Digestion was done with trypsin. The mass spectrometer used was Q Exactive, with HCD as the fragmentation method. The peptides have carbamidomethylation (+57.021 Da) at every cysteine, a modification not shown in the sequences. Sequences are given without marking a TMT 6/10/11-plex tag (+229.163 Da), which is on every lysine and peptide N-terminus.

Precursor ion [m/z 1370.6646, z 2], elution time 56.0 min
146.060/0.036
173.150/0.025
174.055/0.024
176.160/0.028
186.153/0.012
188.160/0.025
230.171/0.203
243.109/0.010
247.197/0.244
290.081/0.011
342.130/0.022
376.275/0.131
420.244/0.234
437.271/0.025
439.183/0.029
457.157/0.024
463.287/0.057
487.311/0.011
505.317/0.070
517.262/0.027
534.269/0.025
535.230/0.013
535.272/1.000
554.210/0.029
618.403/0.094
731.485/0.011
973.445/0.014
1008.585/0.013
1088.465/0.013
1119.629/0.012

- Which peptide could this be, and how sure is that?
    W[+3.9949]DPPEDDGGCEIQNYILEK (0.90)

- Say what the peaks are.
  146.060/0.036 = ?
173.150/0.025 = ?
174.055/0.024 = ?
176.160/0.028 = ?
186.153/0.012 = ?
188.160/0.025 = ?
230.171/0.203 = whole tag
243.109/0.010 = internal QN
247.197/0.244 = ?
290.081/0.011 = internal CE
342.130/0.022 = internal PED
376.275/0.131 = y1
420.244/0.234 = b1
437.271/0.025 = ?
439.183/0.029 = internal DPPE
457.157/0.024 = internal PEDD
463.287/0.057 = ?
487.311/0.011 = y2-H2O
505.317/0.070 = y2
517.262/0.027 = b2-H2O
534.269/0.025 = ?
535.230/0.013 = ?
535.272/1.000 = b2
554.210/0.029 = internal PPEDD
618.403/0.094 = y3
731.485/0.011 = y4
973.445/0.014 = b6
1008.585/0.013 = y6
1088.465/0.013 = b7
1119.629/0.012 = y7-NH3

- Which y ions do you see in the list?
  y1, y2, y3, y4 and y6.

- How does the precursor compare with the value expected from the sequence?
  Calculated m/z 1370.6625 implies an error of +1.6 ppm.

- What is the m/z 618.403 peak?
  That peak, m/z 618.403, is y3: the last 3 residues (LEK), charge 1+.